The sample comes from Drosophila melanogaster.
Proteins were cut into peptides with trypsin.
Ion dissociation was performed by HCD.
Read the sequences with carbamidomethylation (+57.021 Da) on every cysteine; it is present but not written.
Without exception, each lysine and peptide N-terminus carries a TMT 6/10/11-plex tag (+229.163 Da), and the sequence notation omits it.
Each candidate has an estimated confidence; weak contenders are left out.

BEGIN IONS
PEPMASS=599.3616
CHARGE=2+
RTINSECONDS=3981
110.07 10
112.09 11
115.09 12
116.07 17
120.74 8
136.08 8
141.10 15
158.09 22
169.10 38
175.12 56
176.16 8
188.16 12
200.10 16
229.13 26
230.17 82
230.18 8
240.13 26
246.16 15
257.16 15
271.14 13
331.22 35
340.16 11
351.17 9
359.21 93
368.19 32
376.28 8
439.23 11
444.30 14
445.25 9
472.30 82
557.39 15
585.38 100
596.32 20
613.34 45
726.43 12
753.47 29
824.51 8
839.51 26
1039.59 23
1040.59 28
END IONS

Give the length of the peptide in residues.
The peptide has 9 residues.

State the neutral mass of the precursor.
1196.709 Da, which is the difference m/z − 1.00728 multiplied by 2.

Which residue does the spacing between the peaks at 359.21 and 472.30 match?
They sit 113.09 apart, and that matches leucine or isoleucine (L/I) (residue mass 113.08).

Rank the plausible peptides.
1. ELLPAAQAR - 99%

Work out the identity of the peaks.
[(175.12, "y1"), (246.16, "y2"), (445.25, "y4"), (613.34, "y6"), (726.43, "y7"), (839.51, "y8"), (359.21, "b1"), (472.30, "b2"), (585.38, "b3"), (753.47, "b5"), (824.51, "b6"), (158.09, "y1-NH3"), (229.13, "y2-NH3"), (596.32, "y6-NH3"), (331.22, "a1"), (444.30, "a2"), (557.39, "a3"), (141.10, "PA-CO internal"), (169.10, "PA internal"), (200.10, "AQ internal"), (240.13, "PAA internal"), (271.14, "AAQ internal"), (368.19, "PAAQ internal"), (439.23, "PAAQA internal"), (112.09, "Imm-R-NH3"), (230.17, "whole tag")]

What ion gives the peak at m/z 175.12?
That peak, m/z 175.12, is y1: the last residue (R), charge 1+.